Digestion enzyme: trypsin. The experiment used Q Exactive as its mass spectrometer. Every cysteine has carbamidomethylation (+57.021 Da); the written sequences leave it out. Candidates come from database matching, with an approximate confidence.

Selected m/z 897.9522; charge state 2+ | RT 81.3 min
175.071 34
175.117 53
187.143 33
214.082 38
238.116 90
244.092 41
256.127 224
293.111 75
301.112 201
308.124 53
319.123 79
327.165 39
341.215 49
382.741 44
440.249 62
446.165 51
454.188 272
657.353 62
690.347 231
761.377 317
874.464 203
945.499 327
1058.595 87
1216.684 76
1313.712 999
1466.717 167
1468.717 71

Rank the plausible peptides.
{"SSSGYPGTIALASNNSIR": "high"}

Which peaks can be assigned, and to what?
y1+ (175.117), y6+ (690.347), y7+ (761.377), y8+ (874.464), y9+ (945.499), y10+ (1058.595), y12+ (1216.684), y13+ (1313.712), y13++ (657.353), b2+ (175.071), b4+ (319.123), b3-H2O+ (244.092), b4-H2O+ (301.112), int. PGT-H2O (238.116), int. PGT (256.127), int. SGY (308.124), int. PGTIA (440.249)

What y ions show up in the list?
y1, y6, y7, y8, y9, y10, y12 and y13.

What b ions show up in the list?
b2 and b4.